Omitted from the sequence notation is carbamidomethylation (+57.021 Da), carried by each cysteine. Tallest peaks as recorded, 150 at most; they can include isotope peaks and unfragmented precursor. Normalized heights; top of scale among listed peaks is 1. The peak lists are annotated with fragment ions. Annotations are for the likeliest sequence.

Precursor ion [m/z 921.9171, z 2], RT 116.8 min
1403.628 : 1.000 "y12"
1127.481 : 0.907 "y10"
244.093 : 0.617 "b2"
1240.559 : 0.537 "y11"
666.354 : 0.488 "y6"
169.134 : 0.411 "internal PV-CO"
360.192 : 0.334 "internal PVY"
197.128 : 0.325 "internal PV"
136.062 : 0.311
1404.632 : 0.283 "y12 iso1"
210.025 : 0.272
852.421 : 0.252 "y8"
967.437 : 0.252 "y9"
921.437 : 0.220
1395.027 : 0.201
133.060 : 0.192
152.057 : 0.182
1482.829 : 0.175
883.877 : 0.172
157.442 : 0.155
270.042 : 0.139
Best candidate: DQPVYLCDAN[Deamidated]GIASYR
Confidence: very likely, 90%
Other contenders: none found
Modified residues: deamidation on N10; Calculated monoisotopic mass: 1841.8254 Da; Error: -3.1 ppm; Matched intensity: 73%; Bond coverage: 7 of 15; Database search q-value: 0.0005; Precursor neutral mass: 1841.820 Da; Residues whose order the peaks leave open: D1-Q2, P3-V4, A9-N10, G11-R16

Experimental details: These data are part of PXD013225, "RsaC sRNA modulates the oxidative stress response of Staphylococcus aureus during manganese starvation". The material is from Staphylococcus aureus. Conditions of this sample: material: cytoplasmic proteins; method: label-free nanoLC-MS/MS. The peptides result from digestion with trypsin.